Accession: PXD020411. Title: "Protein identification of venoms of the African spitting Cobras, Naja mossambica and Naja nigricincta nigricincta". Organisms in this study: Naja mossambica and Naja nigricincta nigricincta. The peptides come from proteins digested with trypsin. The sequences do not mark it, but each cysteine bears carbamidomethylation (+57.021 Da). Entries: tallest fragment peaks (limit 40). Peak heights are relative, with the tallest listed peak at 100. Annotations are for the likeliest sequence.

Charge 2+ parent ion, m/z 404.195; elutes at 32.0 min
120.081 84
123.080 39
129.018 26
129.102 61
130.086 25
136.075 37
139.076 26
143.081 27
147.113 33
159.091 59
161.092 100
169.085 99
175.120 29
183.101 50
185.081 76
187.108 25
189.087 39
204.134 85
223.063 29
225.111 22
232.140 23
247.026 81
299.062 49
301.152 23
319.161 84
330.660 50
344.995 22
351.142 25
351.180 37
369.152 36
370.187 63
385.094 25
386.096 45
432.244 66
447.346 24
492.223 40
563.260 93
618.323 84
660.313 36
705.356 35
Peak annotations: 175.120 is y1, 232.140 is y2, 492.223 is y4, 563.260 is y5, 660.313 is y6, 330.660 is y6^2, 120.081 is F immonium
Proposed sequence: FPAMEGR, 99%
Mods: none
Elemental formula: C35H54N10O10S
Calculated mass: 806.3745 Da
Matched intensity: 19%
Bonds covered: 5 of 6
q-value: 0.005
Source protein: Snake venom 5'-nucleotidase (A0A8C6XAL5)
Position in protein: 534-540
Measured neutral mass: 806.375 Da
Termini: one end was not made by the enzyme
Order not shown by the fragments: M4-E5